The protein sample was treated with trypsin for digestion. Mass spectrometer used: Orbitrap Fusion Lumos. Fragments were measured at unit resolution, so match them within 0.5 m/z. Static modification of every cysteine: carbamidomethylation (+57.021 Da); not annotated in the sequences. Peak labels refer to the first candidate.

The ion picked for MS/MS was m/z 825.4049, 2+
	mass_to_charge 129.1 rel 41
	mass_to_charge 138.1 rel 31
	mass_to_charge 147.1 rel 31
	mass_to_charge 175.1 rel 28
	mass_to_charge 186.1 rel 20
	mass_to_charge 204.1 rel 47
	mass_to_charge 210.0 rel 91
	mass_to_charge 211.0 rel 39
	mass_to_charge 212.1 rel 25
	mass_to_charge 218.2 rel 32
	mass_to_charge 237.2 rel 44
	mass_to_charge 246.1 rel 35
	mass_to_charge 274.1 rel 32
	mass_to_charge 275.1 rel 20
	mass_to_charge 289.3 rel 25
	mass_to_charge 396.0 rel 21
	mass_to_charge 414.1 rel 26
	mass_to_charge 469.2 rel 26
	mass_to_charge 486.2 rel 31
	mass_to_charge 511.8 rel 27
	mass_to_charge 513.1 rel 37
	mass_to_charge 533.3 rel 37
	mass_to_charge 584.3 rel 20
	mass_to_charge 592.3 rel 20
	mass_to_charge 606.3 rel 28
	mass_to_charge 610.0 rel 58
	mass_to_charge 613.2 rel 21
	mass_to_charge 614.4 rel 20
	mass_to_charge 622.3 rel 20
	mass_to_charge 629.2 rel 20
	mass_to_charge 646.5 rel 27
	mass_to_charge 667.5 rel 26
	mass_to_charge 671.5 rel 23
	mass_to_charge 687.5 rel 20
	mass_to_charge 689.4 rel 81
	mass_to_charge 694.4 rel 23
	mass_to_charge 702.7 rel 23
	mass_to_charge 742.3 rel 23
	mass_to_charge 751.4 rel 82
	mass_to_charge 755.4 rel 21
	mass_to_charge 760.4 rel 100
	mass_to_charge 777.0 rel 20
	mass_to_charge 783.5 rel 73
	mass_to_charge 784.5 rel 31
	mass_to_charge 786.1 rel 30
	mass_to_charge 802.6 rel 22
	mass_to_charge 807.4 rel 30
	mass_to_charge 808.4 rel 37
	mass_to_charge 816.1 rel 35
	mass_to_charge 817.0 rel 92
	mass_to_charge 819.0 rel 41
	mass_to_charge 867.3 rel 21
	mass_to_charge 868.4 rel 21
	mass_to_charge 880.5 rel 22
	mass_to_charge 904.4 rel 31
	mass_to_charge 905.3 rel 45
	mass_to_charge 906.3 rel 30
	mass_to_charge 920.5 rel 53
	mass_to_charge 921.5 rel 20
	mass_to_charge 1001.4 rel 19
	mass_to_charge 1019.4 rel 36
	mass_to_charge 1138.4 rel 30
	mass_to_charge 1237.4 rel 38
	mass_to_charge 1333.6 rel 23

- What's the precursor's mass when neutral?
  1648.795 Da, the result of (m/z minus 1.00728) times 2.

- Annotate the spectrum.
  y1 175.1
y2 289.3
y4 533.3
y5 646.5
y6 783.5
y7 920.5
y10^2 610.0
y11 1333.6
y11^2 667.5
b2 246.1
b8 867.3
b4-H2O 414.1
a2 218.2
p-H2O^2 816.1
y6 M+1 784.5
y7 M+1 921.5

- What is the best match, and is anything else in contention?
  NMADGQLHHIMINR
Confidence in the match: near certain

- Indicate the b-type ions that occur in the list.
  b2 and b8.

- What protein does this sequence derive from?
  Contactin-associated protein-like 4 (CNTNAP4, Q9C0A0), residues 1097 to 1110.

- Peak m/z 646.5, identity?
  That's y5 at m/z 646.5, in other words the last 5 residues (IMINR), charge 1+.

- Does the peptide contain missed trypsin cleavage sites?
  None present.